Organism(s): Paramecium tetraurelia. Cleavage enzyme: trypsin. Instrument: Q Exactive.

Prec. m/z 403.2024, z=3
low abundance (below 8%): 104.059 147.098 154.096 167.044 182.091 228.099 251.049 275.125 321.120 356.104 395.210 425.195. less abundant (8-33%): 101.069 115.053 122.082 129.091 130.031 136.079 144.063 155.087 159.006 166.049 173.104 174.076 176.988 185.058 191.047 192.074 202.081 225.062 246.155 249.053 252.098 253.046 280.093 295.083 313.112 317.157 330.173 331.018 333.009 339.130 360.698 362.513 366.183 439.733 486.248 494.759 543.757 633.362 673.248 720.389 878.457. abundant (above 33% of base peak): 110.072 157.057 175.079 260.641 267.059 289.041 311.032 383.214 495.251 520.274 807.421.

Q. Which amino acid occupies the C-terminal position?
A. It is arginine (R).

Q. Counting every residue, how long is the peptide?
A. The peptide is 11 residues long.

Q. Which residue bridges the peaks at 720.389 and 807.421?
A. With a residue mass of 87.032, serine (S) matches the gap of 87.032.

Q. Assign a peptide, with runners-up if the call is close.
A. SNQASSIHHAR, 0.99

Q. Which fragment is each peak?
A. {"imm. Q": 101.07, "imm. H": 110.07, "b2-NH3": 185.06, "b2": 202.08, "y2": 246.16, "y4^2": 260.64, "int. HH": 275.13, "b3-NH3": 313.11, "y6^2": 360.70, "y3": 383.21, "y7-H2O^2": 395.21, "y8^2": 439.73, "y9-H2O^2": 494.76, "y9-NH3^2": 495.25, "y4": 520.27, "y5": 633.36, "y6": 720.39, "y7": 807.42, "y8": 878.46}

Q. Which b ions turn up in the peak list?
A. b2.

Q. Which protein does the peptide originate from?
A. Small ribosomal subunit protein uS4 (GSPATT00000232001, Q6BFU7), residues 116 to 126 (shared; other genes: 1).

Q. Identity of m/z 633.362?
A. For m/z 633.362, the assignment is y5: the last 5 residues (IHHAR), charge 1+.

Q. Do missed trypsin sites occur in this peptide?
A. Missed cleavages: none.